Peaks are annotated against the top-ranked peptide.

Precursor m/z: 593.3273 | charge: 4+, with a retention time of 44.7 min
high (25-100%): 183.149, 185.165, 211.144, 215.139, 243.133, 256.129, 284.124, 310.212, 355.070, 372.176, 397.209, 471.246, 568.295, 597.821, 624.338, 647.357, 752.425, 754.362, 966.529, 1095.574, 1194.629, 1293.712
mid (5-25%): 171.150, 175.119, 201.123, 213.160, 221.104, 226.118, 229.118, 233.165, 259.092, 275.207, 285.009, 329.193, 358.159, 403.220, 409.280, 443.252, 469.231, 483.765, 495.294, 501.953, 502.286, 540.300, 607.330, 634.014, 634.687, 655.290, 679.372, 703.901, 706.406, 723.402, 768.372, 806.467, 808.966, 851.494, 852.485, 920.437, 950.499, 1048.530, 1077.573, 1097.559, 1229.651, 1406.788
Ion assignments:
183.149 → int. LP-CO
185.165 → int. LV-CO
201.123 → int. EV-CO
211.144 → int. LP
213.160 → int. LV
215.139 → a2
229.118 → int. EV
243.133 → b2
256.129 → int. PE[Carbamidomethyl]-CO
259.092 → int. EE
275.207 → y2
284.124 → int. PE[Carbamidomethyl]
310.212 → int. PLV
358.159 → int. EEV
372.176 → b3
397.209 → int. PE[Carbamidomethyl]L
409.280 → int. PLVV
443.252 → a4
471.246 → b4
483.765 → y8++
495.294 → y4
501.953 → y13+++
502.286 → y13+++ 13C
540.300 → a5
568.295 → b5
597.821 → y10++
624.338 → y5
634.014 → y16+++
647.357 → y11++
703.901 → y12++
723.402 → y6
752.425 → y13++
754.362 → b6
808.966 → y14++
851.494 → y7
966.529 → y8
1048.530 → b18++
1077.573 → b9
1095.574 → y9
1194.629 → y10
1293.712 → y11
1406.788 → y12
Suggested sequence: IEEVPE[Carbamidomethyl]LPLVVEDKVEGYKK, very likely, 90%
Modifications: carbamidomethylation on E6; Theoretical neutral mass: 2369.2730 Da; Share of listed intensity explained: 82%; Bond coverage: 16 of 19; Protein: Large ribosomal subunit protein uL4 (RPL4, P36578); Protein's organism: Homo sapiens; Measured neutral mass: 2369.280 Da

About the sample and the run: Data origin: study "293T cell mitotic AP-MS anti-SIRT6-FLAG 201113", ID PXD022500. Origin (species): Homo sapiens. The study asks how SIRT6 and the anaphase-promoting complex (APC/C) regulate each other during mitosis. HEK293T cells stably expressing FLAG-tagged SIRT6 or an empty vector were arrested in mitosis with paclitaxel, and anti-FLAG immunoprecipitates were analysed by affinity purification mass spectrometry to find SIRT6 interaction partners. The sample: strain: HEK293T; material: cells; treatment: paclitaxel (mitotic arrest); time: mitosis; medium: DMEM with 10% fetal bovine serum; extract: anti-FLAG immunoprecipitation, in-gel digest. The peptides result from digestion with trypsin. Acquired on Q Exactive HF with HCD.